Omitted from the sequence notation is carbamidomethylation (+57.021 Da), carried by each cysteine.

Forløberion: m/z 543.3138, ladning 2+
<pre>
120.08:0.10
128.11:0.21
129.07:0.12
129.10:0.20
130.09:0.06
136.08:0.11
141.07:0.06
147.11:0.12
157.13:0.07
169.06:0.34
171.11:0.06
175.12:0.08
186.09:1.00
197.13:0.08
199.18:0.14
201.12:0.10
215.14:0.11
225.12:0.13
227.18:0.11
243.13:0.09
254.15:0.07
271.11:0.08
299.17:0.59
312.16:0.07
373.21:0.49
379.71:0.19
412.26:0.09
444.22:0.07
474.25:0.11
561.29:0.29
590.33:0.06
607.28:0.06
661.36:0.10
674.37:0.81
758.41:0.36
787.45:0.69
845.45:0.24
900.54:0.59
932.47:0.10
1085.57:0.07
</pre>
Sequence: GQLIISTPEK
P(correct): 99%
Mass error: +0.2 ppm | Cleavages seen: 7 of 9 | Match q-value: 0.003 | Order taken from the database: G1-Q2, P8-E9
Peak identities:
  147.11 y1
  373.21 y3
  474.25 y4
  561.29 y5
  674.37 y6
  787.45 y7
  900.54 y8
  186.09 b2
  299.17 b3
  412.26 b4
  129.10 y1-H2O
  130.09 y1-NH3
  169.06 b2-NH3
  199.18 int. LI-CO
  201.12 int. IS
  227.18 int. LI

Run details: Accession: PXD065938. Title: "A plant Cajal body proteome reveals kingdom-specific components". Taxon: Nicotiana benthamiana. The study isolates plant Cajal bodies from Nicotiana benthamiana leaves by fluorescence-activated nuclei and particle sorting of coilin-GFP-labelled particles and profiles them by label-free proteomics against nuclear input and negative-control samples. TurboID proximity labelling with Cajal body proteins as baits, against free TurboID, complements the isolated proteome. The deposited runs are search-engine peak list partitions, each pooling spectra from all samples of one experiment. Sample conditions: material: leaf nuclear fractions and isolated Cajal bodies; extract: fluorescence-activated sorted nuclei and particles, crosslink reversed; method: label-free, Orbitrap Exploris 480, top20 HCD; pooled peak list. Cleaved with trypsin. Multiply charged fragments may be listed at their singly charged m/z, since the data were charge-deconvoluted.